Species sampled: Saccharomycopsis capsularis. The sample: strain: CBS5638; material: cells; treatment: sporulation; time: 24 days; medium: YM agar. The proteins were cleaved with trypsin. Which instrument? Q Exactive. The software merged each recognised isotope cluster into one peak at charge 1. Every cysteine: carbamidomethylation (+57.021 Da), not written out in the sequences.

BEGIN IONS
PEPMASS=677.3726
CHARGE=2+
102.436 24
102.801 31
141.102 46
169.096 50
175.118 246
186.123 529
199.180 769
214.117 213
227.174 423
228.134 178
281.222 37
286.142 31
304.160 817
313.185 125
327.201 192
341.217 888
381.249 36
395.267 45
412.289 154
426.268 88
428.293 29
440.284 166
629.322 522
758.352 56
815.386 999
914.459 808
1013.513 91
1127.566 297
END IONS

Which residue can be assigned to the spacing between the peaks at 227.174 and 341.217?
Delta = 114.043; match: asparagine (N) (residue mass 114.043).

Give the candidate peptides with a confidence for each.
#1 IINVVGEPIDER [firm]

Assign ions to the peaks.
175.118: y(1), 304.160: y(2), 629.322: y(5), 815.386: y(7), 914.459: y(8), 1013.513: y(9), 1127.566: y(10), 227.174: b(2), 341.217: b(3), 440.284: b(4), 199.180: a(2), 412.289: a(4), 186.123: internal NV-CO, 214.117: internal NV, 228.134: internal IN, 313.185: internal NVV, 327.201: internal INV, 426.268: internal INVV

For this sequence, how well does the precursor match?
Taking 677.3723 as the calculated m/z, the error equals +0.5 ppm.

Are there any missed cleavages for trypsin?
No missed sites.

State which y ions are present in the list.
y1, y2, y5, y7, y8, y9 and y10.

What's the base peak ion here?
The peak at m/z 815.386 is assigned to y(7), which represents the last 7 residues (GEPIDER), charge 1+.